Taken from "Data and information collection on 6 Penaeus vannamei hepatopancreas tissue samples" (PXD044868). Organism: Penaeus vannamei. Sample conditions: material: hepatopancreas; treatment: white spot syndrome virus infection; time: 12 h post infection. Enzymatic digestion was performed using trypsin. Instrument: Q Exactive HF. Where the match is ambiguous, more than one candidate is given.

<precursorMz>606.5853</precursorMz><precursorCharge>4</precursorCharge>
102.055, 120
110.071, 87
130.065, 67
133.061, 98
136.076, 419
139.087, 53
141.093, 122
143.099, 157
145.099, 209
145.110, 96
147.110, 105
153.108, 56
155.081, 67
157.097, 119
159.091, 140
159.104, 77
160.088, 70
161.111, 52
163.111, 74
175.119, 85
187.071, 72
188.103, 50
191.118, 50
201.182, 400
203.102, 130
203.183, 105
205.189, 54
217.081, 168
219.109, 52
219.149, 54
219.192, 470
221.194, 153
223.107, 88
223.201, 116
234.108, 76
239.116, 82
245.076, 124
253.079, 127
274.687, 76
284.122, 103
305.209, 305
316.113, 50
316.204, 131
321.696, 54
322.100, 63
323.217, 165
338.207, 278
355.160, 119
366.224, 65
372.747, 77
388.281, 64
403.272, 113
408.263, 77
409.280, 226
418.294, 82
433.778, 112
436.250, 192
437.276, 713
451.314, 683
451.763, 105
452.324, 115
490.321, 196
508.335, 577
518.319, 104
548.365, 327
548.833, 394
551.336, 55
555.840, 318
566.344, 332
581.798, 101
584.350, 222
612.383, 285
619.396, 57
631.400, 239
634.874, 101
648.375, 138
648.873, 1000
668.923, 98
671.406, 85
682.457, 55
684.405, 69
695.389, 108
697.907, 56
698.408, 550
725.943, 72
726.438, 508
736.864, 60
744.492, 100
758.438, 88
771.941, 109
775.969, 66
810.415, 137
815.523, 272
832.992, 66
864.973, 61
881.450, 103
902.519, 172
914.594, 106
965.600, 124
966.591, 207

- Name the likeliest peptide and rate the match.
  {"(+304.21)-MIK(+304.21)DAEVFADEDK(+304.21)": "99%"}

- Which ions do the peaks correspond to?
  - 102.06: immonium E
- 305.21: intact tag
- 316.11: int DAE
- 408.26: a1
- 436.25: b1
- 451.31: y1
- 548.83: b4(2+)
- 566.34: y2
- 584.35: b5(2+)
- 648.87: b6(2+)
- 695.39: y3
- 698.41: b7(2+)
- 771.94: b8(2+)
- 810.42: y4
- 864.97: b10(2+)
- 881.45: y5

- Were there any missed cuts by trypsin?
  1 in total, after K3.

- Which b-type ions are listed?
  b1, b4, b5, b6, b7, b8 and b10.

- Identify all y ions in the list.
  y1, y2, y3, y4 and y5.